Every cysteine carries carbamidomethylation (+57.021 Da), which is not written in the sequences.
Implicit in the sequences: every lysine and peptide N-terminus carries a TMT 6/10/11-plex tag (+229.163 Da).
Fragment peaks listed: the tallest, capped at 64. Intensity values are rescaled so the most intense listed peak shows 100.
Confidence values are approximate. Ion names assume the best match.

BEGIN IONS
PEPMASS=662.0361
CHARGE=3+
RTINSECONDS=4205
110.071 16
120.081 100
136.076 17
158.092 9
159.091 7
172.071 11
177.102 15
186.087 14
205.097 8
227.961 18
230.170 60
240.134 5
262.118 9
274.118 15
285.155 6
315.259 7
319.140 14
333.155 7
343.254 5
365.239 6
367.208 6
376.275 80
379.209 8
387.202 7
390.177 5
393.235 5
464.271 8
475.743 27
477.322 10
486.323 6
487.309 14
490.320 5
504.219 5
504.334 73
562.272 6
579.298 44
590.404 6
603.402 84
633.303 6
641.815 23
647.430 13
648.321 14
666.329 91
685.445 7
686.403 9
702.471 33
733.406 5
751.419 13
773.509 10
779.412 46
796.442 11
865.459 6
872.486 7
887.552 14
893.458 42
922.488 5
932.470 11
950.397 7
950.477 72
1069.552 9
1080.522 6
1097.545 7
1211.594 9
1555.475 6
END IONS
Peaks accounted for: y1 +K (376.275); y2 +Q (504.334); y3 +V (603.402); y4 +V (702.471); y5 +A (773.509); y6 +N (887.552); y13++ (796.442); b1 +Y (393.235); b2 +A (464.271); b3 +D (579.298); b4 +S (666.329); b5 +I (779.412); b6 +N (893.458); b7 +G (950.477); b8 +F (1097.545); b9 +N (1211.594); y2-H2O (486.323); y2-NH3 (487.309); y4-NH3 (685.445); b4-H2O (648.321); b7-H2O (932.470); b8-NH3 (1080.522); a1 (365.239); a5 (751.419); a6 (865.459); a7 (922.488); a8 (1069.552); internal NA-CO (158.092); internal NG (172.071); internal GF-CO (177.102); internal NA (186.087); internal GF (205.097); internal FN (262.118); internal ING (285.155); internal NGF (319.140); internal FNA (333.155); internal GFNA (390.177); imm(F) (120.081); imm(Y) (136.076); intact tag (230.170)
First choice: YADSINGFNAVVQK
Confidence: 0.99
Elemental formula: C84[13C]8H144N20[15N]2O26
Calculated mass: 1983.0831 Da
Mass error: +1.7 ppm
Bond coverage: 13 of 13
Species: Drosophila melanogaster
Neutral mass: 1983.086 Da
Cleavage: one end was not made by the enzyme
Residues the ladder does not order: none

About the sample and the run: Sample species: Drosophila melanogaster. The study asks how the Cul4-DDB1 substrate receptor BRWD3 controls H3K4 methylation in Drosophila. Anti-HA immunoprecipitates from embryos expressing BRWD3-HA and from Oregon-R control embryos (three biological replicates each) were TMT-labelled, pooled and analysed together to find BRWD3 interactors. Experimental condition: material: embryos; time: 18-24 h after egg laying; extract: anti-HA immunoprecipitation; mixed conditions: BRWD3-HA IP and Oregon-R control IP, 3 replicates each. Digested with trypsin. MS2 spectra: HCD, acquired on Orbitrap Fusion.